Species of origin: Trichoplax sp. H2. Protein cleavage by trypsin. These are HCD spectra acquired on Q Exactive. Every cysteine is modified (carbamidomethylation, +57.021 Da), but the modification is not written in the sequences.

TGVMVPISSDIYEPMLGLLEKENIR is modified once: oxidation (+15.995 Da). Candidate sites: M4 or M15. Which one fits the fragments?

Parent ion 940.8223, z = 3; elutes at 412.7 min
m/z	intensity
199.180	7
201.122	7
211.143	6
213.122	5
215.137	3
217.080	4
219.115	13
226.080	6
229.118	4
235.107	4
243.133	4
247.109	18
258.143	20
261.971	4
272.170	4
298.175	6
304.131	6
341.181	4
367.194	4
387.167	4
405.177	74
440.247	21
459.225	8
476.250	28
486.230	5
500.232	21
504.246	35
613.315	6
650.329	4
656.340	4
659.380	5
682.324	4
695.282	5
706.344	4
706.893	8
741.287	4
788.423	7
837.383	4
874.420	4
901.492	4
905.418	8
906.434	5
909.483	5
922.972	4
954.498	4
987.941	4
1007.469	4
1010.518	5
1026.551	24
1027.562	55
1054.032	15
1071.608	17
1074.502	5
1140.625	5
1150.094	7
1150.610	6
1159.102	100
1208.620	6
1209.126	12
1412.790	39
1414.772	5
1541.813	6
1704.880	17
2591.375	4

Localization to M4 is in line with b4 at 405.177, y20²⁺ at 1159.102 and y12 at 1412.790; localization to M15 is not. Assigned site M4: TGVM(ox)VPISSDIYEPMLGLLEKENIR.

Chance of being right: 0.99
What each peak is: y5 659.380, y6 +E 788.423, y7 +L 901.492, y9 +GL 1071.608, y12 +PML 1412.790, y12²⁺ 706.893, y13 +E 1541.813, y14 +Y 1704.880, y15²⁺ +I 909.483, y17²⁺ +SD 1010.518, y18²⁺ +S 1054.032, y20²⁺ +PI 1159.102, y21²⁺ +V 1208.620, b3 +TGV 258.143, b4 +M(ox) 405.177, b5 +V 504.246, y20-H2O²⁺ 1150.094, b4-CH4SO 341.181, b4-H2O 387.167, b5-CH4SO 440.247, b5-H2O 486.230, a5 476.250, IS internal 201.122, PI internal 211.143, LE-CO internal 215.137, VM(ox)-CO internal 219.115, DI internal 229.118, LE internal 243.133, VM(ox) internal 247.109, PIS internal 298.175, GVM(ox) internal 304.131, PISSD internal 500.232, PISSDI internal 613.315, y21²⁺ iso1 1209.126